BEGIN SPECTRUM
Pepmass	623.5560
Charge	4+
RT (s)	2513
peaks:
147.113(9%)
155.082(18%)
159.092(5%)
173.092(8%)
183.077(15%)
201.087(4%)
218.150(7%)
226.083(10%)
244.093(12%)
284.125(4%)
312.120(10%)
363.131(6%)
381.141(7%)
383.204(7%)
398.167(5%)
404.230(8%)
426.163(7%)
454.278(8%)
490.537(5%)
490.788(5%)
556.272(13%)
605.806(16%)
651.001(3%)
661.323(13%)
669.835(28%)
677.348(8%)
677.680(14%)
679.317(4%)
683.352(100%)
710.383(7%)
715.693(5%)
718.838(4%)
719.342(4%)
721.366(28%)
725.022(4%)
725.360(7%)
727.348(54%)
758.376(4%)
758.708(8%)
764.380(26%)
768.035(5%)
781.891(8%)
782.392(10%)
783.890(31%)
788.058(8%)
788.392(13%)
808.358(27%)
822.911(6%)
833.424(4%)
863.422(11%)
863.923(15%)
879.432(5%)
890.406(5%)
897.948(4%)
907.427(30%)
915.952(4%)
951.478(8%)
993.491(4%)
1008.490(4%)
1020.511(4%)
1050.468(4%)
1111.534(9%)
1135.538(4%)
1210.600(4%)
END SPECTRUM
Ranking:
- EAENPREVLDQVC[Carbamidomethyl]YRVEWAK (firm)
Modifications: carbamidomethylation on C13 | Precursor mass error: -0.5 ppm | Matched intensity: 74% | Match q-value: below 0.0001
Peak identities:
147.113  y1+
159.092  imm(W)
173.092  a2+
183.077  b2-H2O+
201.087  b2+
218.150  y2+
226.083  internal EN-H2O
244.093  internal EN
312.120  b3-H2O+
383.204  internal PRE
404.230  y3+
426.163  b4-H2O+
556.272  y8++
605.806  y9++
651.001  y15+++
661.323  y10-NH3++
669.835  y10++
679.317  b6-H2O+
683.352  y16+++
710.383  internal PREVLD
718.838  y11-NH3++
719.342  y11-NH3++ isotope
721.366  y17+++
727.348  y11++
764.380  y18+++
783.890  y12++
788.058  y19+++
788.392  y19+++ isotope
808.358  b7-H2O+
833.424  y13++
897.948  y14++
907.427  b8-H2O+
1020.511  b9-H2O+
1111.534  y8+
1135.538  b10-H2O+
1210.600  y9+

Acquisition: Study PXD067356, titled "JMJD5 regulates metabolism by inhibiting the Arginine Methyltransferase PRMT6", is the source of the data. Species listed for the study: Homo sapiens and Mus musculus. Digested with trypsin. Note that the data were acquired on Orbitrap Fusion Lumos with HCD fragmentation.